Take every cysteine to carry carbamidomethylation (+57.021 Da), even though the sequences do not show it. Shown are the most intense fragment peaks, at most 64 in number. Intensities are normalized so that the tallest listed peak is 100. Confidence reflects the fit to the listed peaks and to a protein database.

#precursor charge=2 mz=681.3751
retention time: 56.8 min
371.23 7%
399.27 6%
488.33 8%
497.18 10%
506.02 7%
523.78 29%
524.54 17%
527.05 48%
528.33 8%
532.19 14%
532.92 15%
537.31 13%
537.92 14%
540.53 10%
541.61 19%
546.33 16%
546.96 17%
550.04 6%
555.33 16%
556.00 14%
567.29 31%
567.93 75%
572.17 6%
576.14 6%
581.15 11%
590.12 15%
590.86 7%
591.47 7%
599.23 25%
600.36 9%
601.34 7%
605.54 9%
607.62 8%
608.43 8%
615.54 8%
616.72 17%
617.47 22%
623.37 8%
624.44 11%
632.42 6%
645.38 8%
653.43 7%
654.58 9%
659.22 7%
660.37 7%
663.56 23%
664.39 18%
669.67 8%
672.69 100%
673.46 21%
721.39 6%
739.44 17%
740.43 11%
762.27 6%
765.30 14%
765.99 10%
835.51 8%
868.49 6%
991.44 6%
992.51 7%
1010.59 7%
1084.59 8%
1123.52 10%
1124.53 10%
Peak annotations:
623.37: y6
835.51: y8 +PD
399.27: b3 +ELR
527.05: b4 +K
624.44: b5 +P
739.44: b6 +D
1010.59: b9 +GTL
721.39: b6-H2O
992.51: b9-H2O
371.23: a3
672.69: prec-H2O 2+
Sequence: ELRKPDGTLVSF 0.99
Mods: none
Error: +0.4 ppm
Backbone bonds with an ion: 5 of 11
Source protein: Out at first protein homolog (OAF, Q86UD1)
Residues: 60-71
Species: Homo sapiens
Precursor neutral mass: 1360.736 Da
Stretches of unproven order: E1-R3, G7-L9, V10-F12

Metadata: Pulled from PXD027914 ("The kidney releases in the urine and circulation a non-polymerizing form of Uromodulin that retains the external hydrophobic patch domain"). In terms of species, the sample is from Homo sapiens. Conditions of this sample: method: Orbitrap Fusion Lumos, chymotrypsin digest, CID. Proteins were subjected to digestion with chymotrypsin. Fragmentation: CID. Expect fragment mass errors of up to 0.5 m/z.